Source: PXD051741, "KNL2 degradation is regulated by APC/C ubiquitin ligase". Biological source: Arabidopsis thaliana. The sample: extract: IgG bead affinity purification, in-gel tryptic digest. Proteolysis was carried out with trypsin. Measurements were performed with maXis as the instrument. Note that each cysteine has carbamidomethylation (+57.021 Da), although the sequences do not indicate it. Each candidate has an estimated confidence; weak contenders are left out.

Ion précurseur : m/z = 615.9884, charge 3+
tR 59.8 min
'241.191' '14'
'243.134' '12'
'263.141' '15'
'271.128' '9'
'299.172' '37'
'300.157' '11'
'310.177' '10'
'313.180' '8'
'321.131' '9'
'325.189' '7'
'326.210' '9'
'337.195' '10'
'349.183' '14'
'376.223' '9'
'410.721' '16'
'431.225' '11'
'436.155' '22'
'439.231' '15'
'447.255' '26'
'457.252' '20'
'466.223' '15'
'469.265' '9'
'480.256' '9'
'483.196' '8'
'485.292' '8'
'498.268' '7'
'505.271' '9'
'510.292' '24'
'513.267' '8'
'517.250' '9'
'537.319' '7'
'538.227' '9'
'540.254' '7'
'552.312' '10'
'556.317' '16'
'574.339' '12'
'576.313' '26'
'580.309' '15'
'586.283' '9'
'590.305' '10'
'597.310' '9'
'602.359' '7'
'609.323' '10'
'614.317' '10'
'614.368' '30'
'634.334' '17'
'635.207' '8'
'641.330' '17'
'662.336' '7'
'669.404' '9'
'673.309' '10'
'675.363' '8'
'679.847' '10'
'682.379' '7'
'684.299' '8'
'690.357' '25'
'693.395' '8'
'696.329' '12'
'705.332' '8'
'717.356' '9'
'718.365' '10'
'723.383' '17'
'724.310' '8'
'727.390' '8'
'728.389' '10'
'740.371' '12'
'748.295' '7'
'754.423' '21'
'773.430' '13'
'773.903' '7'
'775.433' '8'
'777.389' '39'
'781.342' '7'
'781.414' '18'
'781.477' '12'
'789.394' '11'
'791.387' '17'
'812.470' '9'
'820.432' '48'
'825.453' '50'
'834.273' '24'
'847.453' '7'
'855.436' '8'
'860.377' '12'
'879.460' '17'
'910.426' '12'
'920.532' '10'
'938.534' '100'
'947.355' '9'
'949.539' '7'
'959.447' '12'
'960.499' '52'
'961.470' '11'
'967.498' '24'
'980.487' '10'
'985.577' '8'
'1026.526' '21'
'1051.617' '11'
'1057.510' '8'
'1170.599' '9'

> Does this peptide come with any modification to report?
The answer is no.

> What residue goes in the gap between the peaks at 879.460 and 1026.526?
The gap amounts to 147.066; the matching residue is phenylalanine (F) at residue mass 147.068.

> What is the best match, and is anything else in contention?
GELLDTHIFPFGGISSR (0.99)

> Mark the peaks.
349.18 = y3, 576.31 = y6, 723.38 = y7, 820.43 = y8, 410.72 = y8^2, 967.50 = y9, 609.32 = y11^2, 717.36 = y13^2, 773.90 = y14^2, 300.16 = b3, 879.46 = b8, 1026.53 = b9, 431.23 = b8-H2O^2

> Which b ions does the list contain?
b3, b8 and b9.

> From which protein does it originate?
Mediator of RNA polymerase II transcription subunit 13 (AN1_LOCUS4659, A0A654EKD2), residues 1516 to 1532; the same sequence is also encoded elsewhere (other genes: 4).

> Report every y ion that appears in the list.
y3, y6, y7, y8, y9, y11, y13 and y14.

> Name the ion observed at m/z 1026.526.
The ion b9 gives the peak at m/z 1026.526; it corresponds to the first 9 residues (GELLDTHIF), charge 1+.